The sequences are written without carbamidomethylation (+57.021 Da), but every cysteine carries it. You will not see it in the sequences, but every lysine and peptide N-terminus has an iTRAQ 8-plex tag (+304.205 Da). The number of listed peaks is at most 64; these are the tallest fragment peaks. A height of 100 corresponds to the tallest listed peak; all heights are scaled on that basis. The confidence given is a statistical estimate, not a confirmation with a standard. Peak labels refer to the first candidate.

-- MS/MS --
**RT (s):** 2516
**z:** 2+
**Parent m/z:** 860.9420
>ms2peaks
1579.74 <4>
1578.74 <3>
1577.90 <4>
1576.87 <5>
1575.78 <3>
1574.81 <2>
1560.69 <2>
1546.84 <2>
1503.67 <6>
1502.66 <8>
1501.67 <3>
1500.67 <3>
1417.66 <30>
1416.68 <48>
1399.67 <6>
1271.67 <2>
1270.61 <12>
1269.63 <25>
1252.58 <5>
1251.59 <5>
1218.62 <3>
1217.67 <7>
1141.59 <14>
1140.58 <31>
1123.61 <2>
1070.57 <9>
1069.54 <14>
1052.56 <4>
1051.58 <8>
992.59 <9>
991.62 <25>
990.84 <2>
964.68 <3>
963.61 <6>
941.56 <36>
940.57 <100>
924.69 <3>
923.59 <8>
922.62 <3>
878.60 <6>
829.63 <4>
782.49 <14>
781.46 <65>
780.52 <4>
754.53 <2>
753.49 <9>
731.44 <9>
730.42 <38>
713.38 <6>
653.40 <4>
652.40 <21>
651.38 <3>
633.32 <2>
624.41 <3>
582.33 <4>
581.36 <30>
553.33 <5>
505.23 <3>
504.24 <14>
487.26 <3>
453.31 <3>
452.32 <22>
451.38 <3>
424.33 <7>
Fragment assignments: y(8) (940.57) | b(4) (781.46) | y(6) (730.42) | y(8) isotope (941.56) | y(10) (1140.58) | b(2) (581.36) | b(6) (991.62) | y(11) (1269.63) | b(1) (452.32) | b(3) (652.40) | y(4) (504.24) | b(4) isotope (782.49) | y(10) isotope (1141.59) | y(9) (1069.54) | y(11) isotope (1270.61) | y(6) isotope (731.44) | b(6) isotope (992.59) | a(4) (753.49) | y(8)-NH3 (923.59) | y(9)-H2O (1051.58) | b(8) (1217.67) | a(1) (424.33) | y(6)-NH3 (713.38) | b(5) (878.60) | a(6) (963.61) | y(11)-H2O (1251.59) | a(2) (553.33) | b(3) isotope (653.40) | b(2) isotope (582.33) | y(4)-NH3 (487.26) | b(1) isotope (453.31) | b(8) isotope (1218.62) | y(8)-NH3 isotope (924.69) | y(4) isotope (505.23) | a(3) (624.41) | y(8)-H2O (922.62) | b(11) (1546.84) | y(10)-NH3 (1123.61) | y(5) (633.32)
Sequence: FEAEPLPENTNR - confident, 99%
PTMs: only the fixed ones; Chemical formula: C68[13C]7H117N20[15N]O25; Theoretical neutral mass: 1719.8735 Da; Precursor neutral mass: 1719.869 Da

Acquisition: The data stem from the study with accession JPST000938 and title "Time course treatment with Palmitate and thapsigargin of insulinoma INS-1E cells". The material is from Rattus rattus. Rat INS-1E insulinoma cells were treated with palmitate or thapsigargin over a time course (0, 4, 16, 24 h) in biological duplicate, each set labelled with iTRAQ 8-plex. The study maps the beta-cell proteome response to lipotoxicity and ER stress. The sample: material: INS-1E insulinoma cells; strain: INS-1E. The proteins were cleaved with trypsin. Spectra from LTQ Orbitrap Velos, fragmentation method CID. Fragment tolerance: 0.5 m/z.